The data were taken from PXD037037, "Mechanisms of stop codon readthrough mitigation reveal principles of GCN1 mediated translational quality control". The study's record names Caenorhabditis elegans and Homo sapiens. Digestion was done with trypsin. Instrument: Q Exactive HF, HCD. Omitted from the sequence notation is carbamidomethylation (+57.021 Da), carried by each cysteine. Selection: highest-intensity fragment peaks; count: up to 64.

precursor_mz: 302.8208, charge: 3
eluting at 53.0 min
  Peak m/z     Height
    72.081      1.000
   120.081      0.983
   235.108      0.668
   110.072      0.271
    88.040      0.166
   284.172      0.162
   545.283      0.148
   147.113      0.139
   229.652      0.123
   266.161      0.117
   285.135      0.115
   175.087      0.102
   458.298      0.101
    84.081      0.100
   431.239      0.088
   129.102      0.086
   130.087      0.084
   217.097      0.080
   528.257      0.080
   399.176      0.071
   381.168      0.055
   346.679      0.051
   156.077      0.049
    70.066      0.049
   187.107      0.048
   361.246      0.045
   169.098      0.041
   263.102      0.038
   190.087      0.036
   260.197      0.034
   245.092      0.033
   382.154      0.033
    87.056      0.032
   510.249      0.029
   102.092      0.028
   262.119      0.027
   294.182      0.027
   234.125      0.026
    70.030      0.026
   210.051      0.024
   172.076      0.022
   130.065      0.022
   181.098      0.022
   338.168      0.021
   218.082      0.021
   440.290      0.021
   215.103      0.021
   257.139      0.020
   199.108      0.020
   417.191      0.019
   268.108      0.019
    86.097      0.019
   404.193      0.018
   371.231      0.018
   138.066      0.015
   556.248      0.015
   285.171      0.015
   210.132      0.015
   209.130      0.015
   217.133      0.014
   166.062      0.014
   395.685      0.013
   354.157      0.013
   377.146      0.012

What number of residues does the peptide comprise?
Residue count: 7.

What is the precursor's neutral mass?
905.441 Da, which is the difference m/z − 1.00728 multiplied by 3.

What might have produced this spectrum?
VDFNFHK
Confidence: 99%

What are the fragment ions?
  147.113 y1+
  284.172 y2+
  431.239 y3+
  545.283 y4+
  346.679 y5++
  404.193 y6++
  215.103 b2+
  129.102 y1-H2O+
  130.087 y1-NH3+
  266.161 y2-H2O+
  528.257 y4-NH3+
  338.168 y5-NH3++
  187.107 a2+
  234.125 int FN-CO
  235.108 int DF-CO
  257.139 int FH-CO
  262.119 int FN
  263.102 int DF
  285.135 int FH
  377.146 int DFN
  399.176 int NFH
  72.081 immonium V
  84.081 immonium K-NH3
  87.056 immonium N
  88.040 immonium D
  110.072 immonium H
  120.081 immonium F

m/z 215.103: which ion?
m/z 215.103 = b2+; the first 2 residues (VD), charge 1+.